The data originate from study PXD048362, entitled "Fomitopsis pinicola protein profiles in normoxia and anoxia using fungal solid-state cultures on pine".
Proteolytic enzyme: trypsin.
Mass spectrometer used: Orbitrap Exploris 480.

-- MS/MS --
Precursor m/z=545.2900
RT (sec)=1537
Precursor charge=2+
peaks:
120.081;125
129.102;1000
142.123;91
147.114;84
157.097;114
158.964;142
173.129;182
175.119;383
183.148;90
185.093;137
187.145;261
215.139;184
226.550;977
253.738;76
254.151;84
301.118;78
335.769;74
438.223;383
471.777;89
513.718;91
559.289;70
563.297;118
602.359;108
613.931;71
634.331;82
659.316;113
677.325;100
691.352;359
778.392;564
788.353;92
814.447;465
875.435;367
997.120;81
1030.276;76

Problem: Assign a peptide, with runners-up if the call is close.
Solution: LTPSGAGTMVR (prob. 99%)

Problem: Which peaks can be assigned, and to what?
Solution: y1 (175.12), a2 (187.15), b2 (215.14), y9^2+ (438.22), y5 (563.30), y6 (634.33), y7 (691.35), y8 (778.39), y9 (875.44)

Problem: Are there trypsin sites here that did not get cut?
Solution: Count: 0.

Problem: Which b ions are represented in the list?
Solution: b2.

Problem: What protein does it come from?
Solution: sphinganine-1-phosphate aldolase (FOMPIDRAFT_1113557, S8EHW3, Fomitopsis schrenkii), residues 513 to 523.

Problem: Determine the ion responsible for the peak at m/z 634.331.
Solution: The ion y6 accounts for m/z 634.331: the last 6 residues (AGTMVR), charge 1+.